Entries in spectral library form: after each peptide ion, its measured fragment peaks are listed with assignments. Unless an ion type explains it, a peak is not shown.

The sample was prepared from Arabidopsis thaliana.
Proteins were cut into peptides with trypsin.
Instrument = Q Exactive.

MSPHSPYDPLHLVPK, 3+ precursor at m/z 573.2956
147.112	221	y1
191.084	190	a2
219.078	144	b2
226.153	239	y2-H2O
235.118	731	internal PH
244.164	999	y2
251.149	204	internal LH
297.188	344	y5²⁺
322.148	215	internal SPH
350.217	300	internal HLV
402.259	952	y7²⁺
453.189	143	b4
461.285	198	internal PLHL
468.251	175	y12³⁺
500.602	756	y13³⁺
540.223	192	b5
560.350	379	internal PLHLV
589.831	189	y10²⁺
593.372	409	y5
622.784	194	b11-H2O²⁺
631.780	293	b11²⁺
633.350	462	y11²⁺
688.324	289	b12²⁺
697.288	430	internal PHSPYD
803.508	396	y7
897.349	246	b8-H2O
915.354	431	b8
1178.651	258	y10
Conf.: 99%

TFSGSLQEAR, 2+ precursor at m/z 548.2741
158.095	17	y1-NH3
175.119	77	y1
201.123	154	internal SL
221.128	613	a2
246.156	59	y2
249.123	112	b2
375.200	43	y3
503.258	76	y4
539.264	39	precursor-H2O²⁺
616.341	65	y5
703.373	107	y6
760.399	226	y7
829.411	50	y8-H2O
847.425	999	y8
Conf.: 99%

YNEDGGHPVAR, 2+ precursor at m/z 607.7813
175.118	107	y1
246.155	120	y2
250.117	90	a2
261.086	138	b2-NH3
278.112	351	b2
442.275	999	y4
469.225	180	y9²⁺
526.249	314	y10²⁺
598.779	133	precursor-H2O²⁺
599.269	247	precursor-NH3²⁺
636.360	160	y6
693.377	421	y7
808.400	630	y8
937.443	642	y9
Conf.: 99%